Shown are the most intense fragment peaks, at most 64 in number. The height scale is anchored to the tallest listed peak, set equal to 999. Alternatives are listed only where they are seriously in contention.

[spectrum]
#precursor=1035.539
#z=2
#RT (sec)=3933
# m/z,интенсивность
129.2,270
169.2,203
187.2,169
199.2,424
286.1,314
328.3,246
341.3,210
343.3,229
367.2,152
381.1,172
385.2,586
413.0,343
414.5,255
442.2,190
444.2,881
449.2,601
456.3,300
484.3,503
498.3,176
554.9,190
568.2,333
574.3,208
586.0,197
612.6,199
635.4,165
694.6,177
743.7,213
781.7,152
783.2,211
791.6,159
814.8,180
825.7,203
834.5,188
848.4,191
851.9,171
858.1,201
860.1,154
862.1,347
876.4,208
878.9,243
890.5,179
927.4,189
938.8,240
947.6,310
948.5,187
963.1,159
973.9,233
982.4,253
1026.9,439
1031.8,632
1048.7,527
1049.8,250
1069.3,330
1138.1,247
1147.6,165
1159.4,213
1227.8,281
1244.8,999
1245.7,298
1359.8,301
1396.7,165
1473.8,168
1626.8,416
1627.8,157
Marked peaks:
- y12, 1244.8
- y4, 449.2
- b4, 385.2
- y10, 1048.7
- b5, 484.3
- precursor-H2O(2+), 1026.9
- b2, 199.2
- y9, 947.6
- y13, 1359.8
- a5, 456.3
- y12 isotope, 1245.7
- y12-NH3, 1227.8
- y1-H2O, 129.2
- y10 isotope, 1049.8
- y11(2+), 574.3
- y16-H2O(2+), 834.5
- y9 isotope, 948.5
- y8, 890.5
- b7-NH3, 694.6
- y14, 1473.8
- y11, 1147.6
- b4-H2O, 367.2
Proposed sequence: VVADVLNDPVTGAQLESQSK
Estimated confidence: near certain
Also possible: none found
Chemical formula: C88H148N24O33
Theoretical neutral mass: 2069.0641 Da
Share of listed intensity explained: 42%
Backbone bonds with an ion: 11 of 19
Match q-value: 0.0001
Order not shown by the fragments: A3-D4, A13-E16, S17-K20

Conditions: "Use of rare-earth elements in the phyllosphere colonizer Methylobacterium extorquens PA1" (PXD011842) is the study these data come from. Organism: Methylorubrum extorquens PA1. Protease used: trypsin. Spectra were recorded on Orbitrap Fusion using HCD fragmentation. Expect fragment mass errors of up to 0.5 m/z.